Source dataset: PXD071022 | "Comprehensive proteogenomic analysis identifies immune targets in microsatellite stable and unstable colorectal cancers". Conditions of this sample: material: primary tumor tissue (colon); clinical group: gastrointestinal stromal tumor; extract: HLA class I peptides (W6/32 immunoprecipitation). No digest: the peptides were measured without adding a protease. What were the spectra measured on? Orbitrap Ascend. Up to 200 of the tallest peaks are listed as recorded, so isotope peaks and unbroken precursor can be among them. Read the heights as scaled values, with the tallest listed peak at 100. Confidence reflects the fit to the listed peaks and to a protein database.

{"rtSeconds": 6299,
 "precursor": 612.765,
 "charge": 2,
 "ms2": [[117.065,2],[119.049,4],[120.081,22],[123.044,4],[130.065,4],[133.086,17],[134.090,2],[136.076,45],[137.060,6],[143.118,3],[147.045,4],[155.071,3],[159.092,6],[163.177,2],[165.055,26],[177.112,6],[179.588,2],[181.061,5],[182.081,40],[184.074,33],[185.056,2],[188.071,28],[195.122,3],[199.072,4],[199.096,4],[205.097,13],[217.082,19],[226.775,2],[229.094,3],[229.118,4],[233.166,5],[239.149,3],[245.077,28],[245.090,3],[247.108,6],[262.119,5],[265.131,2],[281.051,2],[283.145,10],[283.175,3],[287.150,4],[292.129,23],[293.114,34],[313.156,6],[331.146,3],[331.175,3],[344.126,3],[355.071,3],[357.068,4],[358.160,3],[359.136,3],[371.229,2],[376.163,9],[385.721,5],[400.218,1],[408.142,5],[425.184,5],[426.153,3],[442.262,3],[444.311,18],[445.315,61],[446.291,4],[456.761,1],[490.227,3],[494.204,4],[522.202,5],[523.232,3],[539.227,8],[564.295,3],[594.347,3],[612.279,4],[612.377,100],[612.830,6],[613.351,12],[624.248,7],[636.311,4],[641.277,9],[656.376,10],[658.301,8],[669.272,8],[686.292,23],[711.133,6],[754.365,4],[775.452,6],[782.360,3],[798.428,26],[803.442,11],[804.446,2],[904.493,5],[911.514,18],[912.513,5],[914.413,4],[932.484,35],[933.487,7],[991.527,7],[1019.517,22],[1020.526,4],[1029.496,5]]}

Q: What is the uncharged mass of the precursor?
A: Taking the proton mass 1.00728 off the m/z and then multiplying by 2 gives 1223.515 Da.

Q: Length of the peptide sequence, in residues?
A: Length: 9 residues.

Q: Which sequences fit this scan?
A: {"YFNNFIDEY": "99%"}

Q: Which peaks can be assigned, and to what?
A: 120.081 F immonium; 136.076 Y immonium; 182.081 y1; 283.145 a2; 293.114 y2-H2O; 358.160 int(IDE); 376.163 int(FNN); 408.142 y3-H2O; 425.184 b3; 426.153 y3; 522.202 b4-NH3; 523.232 int(FNNF); 539.227 b4; 658.301 a5; 669.272 b5-NH3; 686.292 b5; 782.360 b6-NH3; 914.413 b7

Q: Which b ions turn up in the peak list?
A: b3, b4, b5 and b7.

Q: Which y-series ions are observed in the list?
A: y1 and y3.